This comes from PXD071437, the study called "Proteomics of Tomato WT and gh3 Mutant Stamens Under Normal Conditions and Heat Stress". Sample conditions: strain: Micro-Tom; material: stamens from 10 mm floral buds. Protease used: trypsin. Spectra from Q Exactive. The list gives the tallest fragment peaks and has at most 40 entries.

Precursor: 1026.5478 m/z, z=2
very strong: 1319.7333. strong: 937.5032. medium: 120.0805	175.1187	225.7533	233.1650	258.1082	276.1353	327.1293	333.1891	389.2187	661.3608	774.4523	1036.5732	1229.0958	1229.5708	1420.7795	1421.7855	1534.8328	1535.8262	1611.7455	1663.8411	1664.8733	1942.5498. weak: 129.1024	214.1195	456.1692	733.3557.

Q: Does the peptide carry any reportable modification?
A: No, none.

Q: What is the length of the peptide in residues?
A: Residue count: 18.

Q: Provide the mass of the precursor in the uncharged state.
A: The neutral mass is 2051.081 Da, from (m/z − 1.00728) × 2.

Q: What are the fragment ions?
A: y12 (1319.73), y8 (937.50), y9 (1036.57), y13 iso1 (1421.79), y6 (661.36), immonium F (120.08), y1 (175.12), a2 (233.17), y14 iso1 (1535.83), y13 (1420.78), y7 (774.45), int. FQ (276.14), y14 (1534.83), int. QE (258.11), y15 (1663.84), b3 (389.22), y3 (333.19), b6 (733.36)

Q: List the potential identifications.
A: LFQENTPSVVYITNLASR
Conf.: 90%

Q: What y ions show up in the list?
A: y1, y3, y6, y7, y8, y9, y12, y13, y14 and y15.

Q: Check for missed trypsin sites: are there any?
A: No missed cleavages.

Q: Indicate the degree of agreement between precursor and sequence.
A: The m/z should be 1026.5417 in theory, so the error is +6.0 ppm.